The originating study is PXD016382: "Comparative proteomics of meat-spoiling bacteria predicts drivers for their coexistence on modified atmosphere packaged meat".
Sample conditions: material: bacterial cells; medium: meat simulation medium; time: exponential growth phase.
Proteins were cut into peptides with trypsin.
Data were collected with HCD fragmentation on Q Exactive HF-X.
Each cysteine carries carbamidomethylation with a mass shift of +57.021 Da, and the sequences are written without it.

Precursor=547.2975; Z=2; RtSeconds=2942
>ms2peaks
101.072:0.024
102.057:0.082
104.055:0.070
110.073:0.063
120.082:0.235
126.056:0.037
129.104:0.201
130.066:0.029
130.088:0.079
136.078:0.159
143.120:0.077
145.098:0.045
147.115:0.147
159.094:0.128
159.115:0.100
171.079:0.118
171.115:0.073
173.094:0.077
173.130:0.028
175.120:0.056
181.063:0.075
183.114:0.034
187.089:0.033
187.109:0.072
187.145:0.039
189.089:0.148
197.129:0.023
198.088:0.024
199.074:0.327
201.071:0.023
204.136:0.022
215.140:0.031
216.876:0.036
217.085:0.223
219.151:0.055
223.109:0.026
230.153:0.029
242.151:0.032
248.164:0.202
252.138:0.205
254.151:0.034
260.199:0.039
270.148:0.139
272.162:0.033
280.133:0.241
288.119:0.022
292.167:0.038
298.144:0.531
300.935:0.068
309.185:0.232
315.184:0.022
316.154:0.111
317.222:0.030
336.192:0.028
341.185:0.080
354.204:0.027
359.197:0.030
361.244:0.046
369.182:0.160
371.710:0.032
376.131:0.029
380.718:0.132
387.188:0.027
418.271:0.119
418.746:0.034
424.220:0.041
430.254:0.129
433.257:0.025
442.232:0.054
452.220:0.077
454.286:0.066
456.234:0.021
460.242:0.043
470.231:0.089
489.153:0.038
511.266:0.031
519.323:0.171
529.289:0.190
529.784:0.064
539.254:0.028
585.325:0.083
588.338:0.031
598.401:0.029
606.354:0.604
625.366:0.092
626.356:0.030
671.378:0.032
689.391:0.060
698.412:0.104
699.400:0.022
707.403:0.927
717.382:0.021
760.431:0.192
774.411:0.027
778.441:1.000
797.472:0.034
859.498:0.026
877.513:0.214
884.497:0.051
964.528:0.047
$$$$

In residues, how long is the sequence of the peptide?
11 amino acid residues.

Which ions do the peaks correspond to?
147.115 y(1)+ +K, 248.164 y(2)+ +T, 418.271 y(4)+ +GL, 519.323 y(5)+ +T, 606.354 y(6)+ +S, 707.403 y(7)+ +T, 354.204 y(7)++, 778.441 y(8)+ +A, 877.513 y(9)+ +V, 217.085 b(2)+ +ES, 316.154 b(3)+ +V, 387.188 b(4)+ +A, 129.104 y(1)-H2O+, 130.088 y(1)-NH3+, 230.153 y(2)-H2O+, 588.338 y(6)-H2O+, 689.391 y(7)-H2O+, 760.431 y(8)-H2O+, 380.718 y(8)-H2O++, 859.498 y(9)-H2O+, 430.254 y(9)-H2O++, 199.074 b(2)-H2O+, 298.144 b(3)-H2O+, 369.182 b(4)-H2O+, 470.231 b(5)-H2O+, 102.057 a(1)+, 189.089 a(2)+, 359.197 a(4)+, 143.120 int VA-CO, 145.098 int AT-CO, 159.115 int SV-CO, 171.115 int VA, 173.094 int AT, 187.109 int SV, 187.145 int LT-CO, 197.129 int LT-H2O, 215.140 int LT, 254.151 int VAT-H2O, 272.162 int VAT

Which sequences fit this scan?
ESVATSTGLTK [very high]

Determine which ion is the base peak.
What appears at m/z 778.441 is y(8)+, namely the last 8 residues (ATSTGLTK), charge 1+.